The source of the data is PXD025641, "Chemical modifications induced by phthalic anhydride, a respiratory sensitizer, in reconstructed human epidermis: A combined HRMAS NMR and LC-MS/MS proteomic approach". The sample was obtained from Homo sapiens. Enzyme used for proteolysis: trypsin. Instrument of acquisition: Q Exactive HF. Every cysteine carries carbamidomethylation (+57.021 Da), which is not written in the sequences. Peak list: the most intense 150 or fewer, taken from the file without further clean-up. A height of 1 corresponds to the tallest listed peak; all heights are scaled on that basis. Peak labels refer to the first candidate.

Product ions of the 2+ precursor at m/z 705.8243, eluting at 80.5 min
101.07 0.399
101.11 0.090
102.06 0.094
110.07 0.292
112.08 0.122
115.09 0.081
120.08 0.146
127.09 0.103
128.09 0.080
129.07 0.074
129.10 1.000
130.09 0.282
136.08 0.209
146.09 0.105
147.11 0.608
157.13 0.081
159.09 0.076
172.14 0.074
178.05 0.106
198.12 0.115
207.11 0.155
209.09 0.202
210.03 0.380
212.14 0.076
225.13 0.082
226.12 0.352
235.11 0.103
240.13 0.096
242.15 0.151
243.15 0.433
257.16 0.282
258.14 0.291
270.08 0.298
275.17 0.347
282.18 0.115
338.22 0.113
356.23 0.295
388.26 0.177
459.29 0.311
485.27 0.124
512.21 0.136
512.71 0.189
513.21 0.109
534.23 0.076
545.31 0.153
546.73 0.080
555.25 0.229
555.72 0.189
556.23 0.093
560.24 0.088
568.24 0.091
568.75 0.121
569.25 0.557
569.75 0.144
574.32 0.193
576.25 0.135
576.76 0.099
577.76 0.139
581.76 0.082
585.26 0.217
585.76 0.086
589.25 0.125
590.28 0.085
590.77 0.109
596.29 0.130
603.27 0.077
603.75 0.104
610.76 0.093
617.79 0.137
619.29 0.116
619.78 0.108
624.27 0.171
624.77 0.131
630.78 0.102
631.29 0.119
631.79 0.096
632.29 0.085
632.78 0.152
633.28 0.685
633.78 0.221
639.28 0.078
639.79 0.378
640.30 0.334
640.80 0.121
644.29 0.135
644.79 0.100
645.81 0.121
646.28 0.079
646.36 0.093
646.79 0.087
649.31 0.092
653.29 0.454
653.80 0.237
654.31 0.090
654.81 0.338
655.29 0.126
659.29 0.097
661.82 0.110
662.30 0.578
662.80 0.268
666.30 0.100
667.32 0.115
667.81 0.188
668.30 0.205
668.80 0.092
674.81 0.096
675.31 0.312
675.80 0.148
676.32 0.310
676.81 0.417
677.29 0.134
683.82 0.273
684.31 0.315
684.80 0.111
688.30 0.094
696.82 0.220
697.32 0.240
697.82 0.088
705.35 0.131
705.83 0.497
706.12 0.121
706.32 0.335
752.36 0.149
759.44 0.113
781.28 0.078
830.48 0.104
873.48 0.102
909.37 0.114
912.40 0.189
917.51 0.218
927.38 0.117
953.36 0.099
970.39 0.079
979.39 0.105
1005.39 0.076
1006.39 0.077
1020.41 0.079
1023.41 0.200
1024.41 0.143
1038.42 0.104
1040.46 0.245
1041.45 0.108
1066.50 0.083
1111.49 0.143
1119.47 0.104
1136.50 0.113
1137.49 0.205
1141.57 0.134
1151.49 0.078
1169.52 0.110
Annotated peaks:
- 147.11: y1+ +K
- 275.17: y2+ +Q
- 388.26: y3+ +L
- 459.29: y4+ +A
- 574.32: y5+ +D
- 243.15: b2+ +NK
- 356.23: b3+ +L
- 485.27: b4+ +E
- 1023.41: b9+
- 512.21: b9++
- 568.75: b10++ +L
- 632.78: b11++ +Q
- 129.10: y1-H2O+
- 130.09: y1-NH3+
- 257.16: y2-H2O+
- 258.14: y2-NH3+
- 1151.49: y10-NH3+
- 640.30: y11-NH3++
- 225.13: b2-H2O+
- 226.12: b2-NH3+
- 338.22: b3-H2O+
- 1005.39: b9-H2O+
- 624.27: b11-NH3++
- 696.82: prec-H2O++
- 697.32: prec-NH3++
- 705.83: prec++
- 101.07: immonium Q
- 101.11: immonium K
- 102.06: immonium E
- 624.77: b11-NH3++ iso1
- 640.80: y11-NH3++ iso1
- 697.82: prec-NH3++ iso1
- 706.32: prec++ iso1
- 1006.39: b9-H2O+ iso1
- 1024.41: b9+ iso1
First choice: NKLEGLEDALQK + an iron(III) ion in place of three protons (+52.911 Da) (site open) (probable, 90%)